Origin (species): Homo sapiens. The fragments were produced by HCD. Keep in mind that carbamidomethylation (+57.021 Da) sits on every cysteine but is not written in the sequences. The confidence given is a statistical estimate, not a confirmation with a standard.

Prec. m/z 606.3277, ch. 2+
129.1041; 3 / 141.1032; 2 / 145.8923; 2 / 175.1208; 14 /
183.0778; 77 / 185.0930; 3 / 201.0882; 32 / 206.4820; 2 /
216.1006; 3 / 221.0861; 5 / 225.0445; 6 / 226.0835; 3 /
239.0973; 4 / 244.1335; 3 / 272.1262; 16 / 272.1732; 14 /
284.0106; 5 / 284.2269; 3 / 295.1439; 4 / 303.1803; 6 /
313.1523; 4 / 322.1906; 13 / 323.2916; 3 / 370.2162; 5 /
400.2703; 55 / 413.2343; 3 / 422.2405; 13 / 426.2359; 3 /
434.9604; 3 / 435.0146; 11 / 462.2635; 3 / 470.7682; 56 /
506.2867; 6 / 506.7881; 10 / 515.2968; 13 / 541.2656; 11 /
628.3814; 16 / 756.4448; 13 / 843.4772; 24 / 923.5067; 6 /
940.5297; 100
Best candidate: [Acetyl]-SAAPSQLDKPR
Posterior probability: 0.99
Mods: acetylation on the N-terminus
Error: +8.4 ppm
Intensity explained: 85%
Bond coverage: 9 of 10
Marked peaks: 175.12 -> y1 | 183.08 -> b2-H2O | 185.09 -> internal PS | 201.09 -> b2 | 216.10 -> internal SQ | 244.13 -> a3 | 272.13 -> b3 | 272.17 -> y2 | 295.14 -> internal PSQ-H2O | 313.15 -> internal PSQ | 370.22 -> y6-NH3 2+ | 400.27 -> y3 | 413.23 -> y7-H2O 2+ | 422.24 -> y7 2+ | 426.24 -> internal PSQL | 470.77 -> y8 2+ | 506.29 -> y9 2+ | 515.30 -> y4 | 541.27 -> internal PSQLD | 628.38 -> y5 | 756.44 -> y6 | 843.48 -> y7 | 923.51 -> y8-NH3 | 940.53 -> y8